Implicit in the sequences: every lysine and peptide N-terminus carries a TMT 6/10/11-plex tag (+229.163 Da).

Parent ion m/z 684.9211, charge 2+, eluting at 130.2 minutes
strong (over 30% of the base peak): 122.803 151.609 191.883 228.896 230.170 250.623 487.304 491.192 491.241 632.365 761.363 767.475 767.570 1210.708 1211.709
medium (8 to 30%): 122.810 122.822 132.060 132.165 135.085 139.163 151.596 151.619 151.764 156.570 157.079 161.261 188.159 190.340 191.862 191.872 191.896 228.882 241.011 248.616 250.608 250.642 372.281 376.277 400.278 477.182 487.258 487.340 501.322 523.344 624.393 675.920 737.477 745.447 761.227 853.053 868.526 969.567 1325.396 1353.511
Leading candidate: GLTMLTFK, near certain
Modifications: only the fixed ones; Elemental formula: C58[13C]8H111N11[15N]2O15S; Calculated mass: 1367.8252 Da; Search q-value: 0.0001; From protein: Ribosome maturation factor RimM (rimM, A0A0J6V3V9); Residues: 59-66; Taxon: Lacticaseibacillus rhamnosus; Residues whose order the peaks leave open: G1-L2
Fragment matches: y_1 +K 376.277, y_2 +F 523.344, y_3 +T 624.393, y_4 +L 737.477, y_5 +M 868.526, y_6 +T 969.567, b_2 +GL 400.278, b_3 +T 501.322, b_4 +M 632.365, b_5 +L 745.447, a_2 372.281, p-H2O++ 675.920, intact tag 230.170

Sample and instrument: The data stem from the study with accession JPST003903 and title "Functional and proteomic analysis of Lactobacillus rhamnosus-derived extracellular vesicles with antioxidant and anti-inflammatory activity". Source organism: Lacticaseibacillus rhamnosus. Sample conditions: strain: BS-Pro-8 (KCTC 15876BP); material: bacterial vesicles (extracellular vesicles and cell-derived vesicles, pooled); method: TMT 6-plex, nano-LC C18, Orbitrap Exploris 480; tmt channels: extracellular vesicles and cell-derived vesicles. Digestion was done with trypsin. Spectra were acquired by HCD fragmentation.